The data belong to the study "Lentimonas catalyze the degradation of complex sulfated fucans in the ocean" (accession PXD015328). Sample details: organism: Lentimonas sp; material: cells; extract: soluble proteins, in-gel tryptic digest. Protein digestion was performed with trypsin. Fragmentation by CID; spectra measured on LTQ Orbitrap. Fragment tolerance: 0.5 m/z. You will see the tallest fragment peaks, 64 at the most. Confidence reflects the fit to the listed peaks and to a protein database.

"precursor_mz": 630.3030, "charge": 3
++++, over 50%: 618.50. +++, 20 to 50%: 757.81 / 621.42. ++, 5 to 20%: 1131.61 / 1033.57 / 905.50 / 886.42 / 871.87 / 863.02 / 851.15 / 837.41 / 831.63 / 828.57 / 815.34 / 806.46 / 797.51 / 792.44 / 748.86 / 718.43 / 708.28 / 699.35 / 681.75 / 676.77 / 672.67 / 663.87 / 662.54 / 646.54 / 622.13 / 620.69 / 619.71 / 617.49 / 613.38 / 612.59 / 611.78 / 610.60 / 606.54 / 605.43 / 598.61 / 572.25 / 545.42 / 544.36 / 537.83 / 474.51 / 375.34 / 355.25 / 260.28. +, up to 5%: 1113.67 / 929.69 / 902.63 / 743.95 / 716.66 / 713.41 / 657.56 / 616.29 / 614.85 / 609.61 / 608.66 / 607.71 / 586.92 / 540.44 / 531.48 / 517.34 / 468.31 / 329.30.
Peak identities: 260.28 y2; 375.34 y3; 474.51 y4; 545.42 y5; 646.54 y6; 537.83 y10 2+; 713.41 y13 2+; 837.41 y15 2+; 886.42 b8; 708.28 b13 2+; 757.81 b14 2+; 871.87 b16 2+; 828.57 y15-H2O 2+; 797.51 b7-H2O; 699.35 b13-H2O 2+; 748.86 b14-H2O 2+; 806.46 b15-H2O 2+; 863.02 b16-H2O 2+; 815.34 b7 or b15 2+
Proposed peptide: SQTFSTYADNQTAVDIK, probability 99%
Share of listed intensity explained: 35%; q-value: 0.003; Neutral mass: 1887.887 Da; Stretches of unproven order: S1-Q2, T3-F4, S5-Y7, D9-Q11